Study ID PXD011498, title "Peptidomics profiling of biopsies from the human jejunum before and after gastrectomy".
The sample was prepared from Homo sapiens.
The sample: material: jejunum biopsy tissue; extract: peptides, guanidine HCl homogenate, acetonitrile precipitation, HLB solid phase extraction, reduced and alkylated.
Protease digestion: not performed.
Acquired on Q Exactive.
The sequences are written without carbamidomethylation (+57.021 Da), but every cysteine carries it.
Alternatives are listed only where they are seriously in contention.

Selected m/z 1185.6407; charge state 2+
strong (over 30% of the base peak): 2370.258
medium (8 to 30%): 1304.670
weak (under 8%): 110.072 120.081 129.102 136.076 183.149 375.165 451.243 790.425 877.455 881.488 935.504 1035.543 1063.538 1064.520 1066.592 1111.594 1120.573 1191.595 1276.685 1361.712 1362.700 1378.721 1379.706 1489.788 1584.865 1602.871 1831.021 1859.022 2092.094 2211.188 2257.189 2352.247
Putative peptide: RFFPLESWQIGKIGTVMTFL (99%)
Modifications: none | Molecular formula: C114H172N26O27S | Theoretical neutral mass: 2369.2606 Da | Mass error: +2.6 ppm | Share of listed intensity explained: 82% | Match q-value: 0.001 | Protein: D-dopachrome decarboxylase (DDT, P30046) | Order not fixed by the main ion series: R1-F3, P4-E6, G14-T18, F19-L20
Annotation: 2370.258 -> precursor; 1304.670 -> b10; 1191.595 -> b9; 1602.871 -> b13; 790.425 -> b6; 1276.685 -> a10; 2092.094 -> b18; 451.243 -> b3; 1489.788 -> b12; 1063.538 -> b8; 877.455 -> b7; 1584.865 -> b13-H2O; 1361.712 -> b11; 1066.592 -> y10; 120.081 -> F immonium; 881.488 -> y8; 1035.543 -> a8; 1111.594 -> b19-NH3²⁺